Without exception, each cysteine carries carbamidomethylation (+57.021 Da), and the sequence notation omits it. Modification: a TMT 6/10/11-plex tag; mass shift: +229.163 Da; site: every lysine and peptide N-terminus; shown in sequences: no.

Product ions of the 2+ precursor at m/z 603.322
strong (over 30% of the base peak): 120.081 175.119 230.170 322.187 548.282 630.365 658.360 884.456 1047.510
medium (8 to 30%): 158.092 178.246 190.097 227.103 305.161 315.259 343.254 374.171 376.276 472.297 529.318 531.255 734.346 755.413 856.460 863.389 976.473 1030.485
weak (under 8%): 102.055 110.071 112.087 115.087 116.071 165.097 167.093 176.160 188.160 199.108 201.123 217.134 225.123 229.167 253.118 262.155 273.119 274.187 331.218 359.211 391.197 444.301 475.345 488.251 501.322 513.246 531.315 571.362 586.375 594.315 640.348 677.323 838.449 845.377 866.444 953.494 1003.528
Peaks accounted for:
- 175.119: y(1)
- 322.187: y(2)
- 548.282: y(4)
- 677.323: y(5)
- 734.346: y(6)
- 863.389: y(7)
- 343.254: b(1)
- 472.297: b(2)
- 529.318: b(3)
- 658.360: b(4)
- 755.413: b(5)
- 884.456: b(6)
- 158.092: y(1)-NH3
- 305.161: y(2)-NH3
- 531.255: y(4)-NH3
- 845.377: y(7)-H2O
- 640.348: b(4)-H2O
- 866.444: b(6)-H2O
- 315.259: a(1)
- 444.301: a(2)
- 501.322: a(3)
- 630.365: a(4)
- 856.460: a(6)
- 594.315: precursor-H2O²⁺
- 199.108: internal EP-CO
- 227.103: internal EP
- 374.171: internal PEF
- 102.055: immonium E
- 112.087: immonium R-NH3
- 120.081: immonium F
- 230.170: cleaved tag
Sequence: IEGEPEFR (confidence 0.99)
Elemental formula: C51[13C]4H85N12[15N]O17
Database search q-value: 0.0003
Protein's organism: Homo sapiens
Measured neutral mass: 1204.629 Da
Order not fixed by the main ion series: none

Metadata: Sample origin: Homo sapiens. Recorded for this sample: material: secretome (cell culture supernatant). Protein digestion was performed with trypsin. MS instrument: Q Exactive.